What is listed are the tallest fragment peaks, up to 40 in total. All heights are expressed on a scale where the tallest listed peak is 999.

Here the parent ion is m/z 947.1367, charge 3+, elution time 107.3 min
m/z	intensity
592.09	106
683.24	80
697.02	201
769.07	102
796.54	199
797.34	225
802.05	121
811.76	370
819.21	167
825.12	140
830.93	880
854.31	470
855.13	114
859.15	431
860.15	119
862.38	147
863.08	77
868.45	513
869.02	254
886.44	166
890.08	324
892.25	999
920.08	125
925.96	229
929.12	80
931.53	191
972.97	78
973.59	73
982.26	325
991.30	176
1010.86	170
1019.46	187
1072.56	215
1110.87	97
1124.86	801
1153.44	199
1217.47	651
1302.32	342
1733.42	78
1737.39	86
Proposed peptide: (tmtpro)-TPGHPEFGHTAGVDATTGPLGQGIAM(ox)
Confidence: 90%
Mods: a TMTpro tag on the N-terminus and oxidation on M26 | Formula: C117[13C]7H192N32[15N]2O40S | Monoisotopic mass: 2838.3931 Da | Intensity explained: 73% | Bonds covered: 12 of 25 | Neutral mass: 2838.388 Da | Specificity: one end was not made by the enzyme | Order not fixed by the main ion series: T1-T10, A11-V13, P19-L20
Marked peaks: 592.09 (y6); 683.24 (b10++); 769.07 (b21+++); 797.34 (b13++); 811.76 (b22+++); 830.93 (b23+++); 854.31 (b14++); 859.15 (y9); 860.15 (y9 13C); 868.45 (b24+++); 890.08 (b15++); 892.25 (b25+++); 931.53 (b16-H2O++); 982.26 (b17-H2O++); 991.30 (b17++); 1019.46 (b18++); 1124.86 (b20++); 1153.44 (b21++); 1217.47 (y25++ or b22++); 1302.32 (b24++)

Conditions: Organism(s): Bacillus phage SPO1. Conditions of this sample: material: phage-infected cell lysate; extract: soluble protein after heat treatment (PISA); multiplexed conditions: buffer control, 3′3′-cGAMP 200 µM, 3′3′-cGG 200 µM; heat gradient 48–58 °C. Proteolysis: trypsin. The mass spectrometer used was Orbitrap Eclipse, with CID as the fragmentation method. Fragment tolerance: 0.5 m/z.